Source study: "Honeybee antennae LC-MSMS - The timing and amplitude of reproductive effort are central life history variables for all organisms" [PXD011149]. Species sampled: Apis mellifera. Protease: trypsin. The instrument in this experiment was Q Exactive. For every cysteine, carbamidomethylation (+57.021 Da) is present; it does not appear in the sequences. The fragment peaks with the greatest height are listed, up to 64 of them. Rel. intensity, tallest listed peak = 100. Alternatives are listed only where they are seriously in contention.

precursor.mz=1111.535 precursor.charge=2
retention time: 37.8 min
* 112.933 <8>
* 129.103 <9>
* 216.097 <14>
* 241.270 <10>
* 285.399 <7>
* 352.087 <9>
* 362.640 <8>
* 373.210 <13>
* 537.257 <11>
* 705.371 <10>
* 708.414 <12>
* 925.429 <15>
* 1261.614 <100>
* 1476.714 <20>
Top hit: TNSQTTLSQPTEDETIESLK, probability 60%; another sequence or form, probability 40%
Assigned peaks: 129.103 y1-H2O, 216.097 b2, 1261.614 y11, 1476.714 y13